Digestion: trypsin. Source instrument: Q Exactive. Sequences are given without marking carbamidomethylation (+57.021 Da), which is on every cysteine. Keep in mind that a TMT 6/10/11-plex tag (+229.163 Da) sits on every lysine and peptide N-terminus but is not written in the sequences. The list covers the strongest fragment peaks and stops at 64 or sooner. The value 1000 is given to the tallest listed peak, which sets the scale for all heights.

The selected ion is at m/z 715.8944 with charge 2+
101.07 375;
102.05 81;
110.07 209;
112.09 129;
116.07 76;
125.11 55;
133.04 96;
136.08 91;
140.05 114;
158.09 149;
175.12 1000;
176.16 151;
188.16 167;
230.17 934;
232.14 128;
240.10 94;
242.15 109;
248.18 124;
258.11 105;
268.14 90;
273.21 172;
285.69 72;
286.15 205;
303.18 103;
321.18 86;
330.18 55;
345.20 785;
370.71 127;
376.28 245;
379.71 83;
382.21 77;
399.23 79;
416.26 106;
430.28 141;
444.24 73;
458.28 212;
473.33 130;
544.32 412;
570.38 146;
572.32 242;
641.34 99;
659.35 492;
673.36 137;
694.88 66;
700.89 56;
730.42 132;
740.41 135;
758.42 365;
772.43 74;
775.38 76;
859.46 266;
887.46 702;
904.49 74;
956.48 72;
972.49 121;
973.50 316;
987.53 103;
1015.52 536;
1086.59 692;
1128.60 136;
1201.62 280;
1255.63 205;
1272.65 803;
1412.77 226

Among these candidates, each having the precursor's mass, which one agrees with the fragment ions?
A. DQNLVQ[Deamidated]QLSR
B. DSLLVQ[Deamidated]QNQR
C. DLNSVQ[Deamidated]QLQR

C; DLNSVQ[Deamidated]QLQR. Matched b and y ions per candidate: 3 for A, 5 for B and 17 for C.

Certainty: near certain
Interpreted peaks: 101.07 = imm Q, 112.09 = imm R-17, 158.09 = y1-17, 175.12 = y1, 230.17 = intact tag, 242.15 = int(QL), 258.11 = int(Q[Deamidated]Q), 286.15 = y2-17, 303.18 = y2, 345.20 = b1, 399.23 = y3-17, 416.26 = y3, 430.28 = a2, 458.28 = b2, 544.32 = y4, 572.32 = b3, 641.34 = b4-18, 659.35 = b4, 673.36 = y5, 730.42 = a5, 740.41 = b5-18, 758.42 = b5, 772.43 = y6, 859.46 = y7, 887.46 = b6, 956.48 = y8-17, 973.50 = y8, 987.53 = a7, 1015.52 = b7, 1086.59 = y9, 1128.60 = b8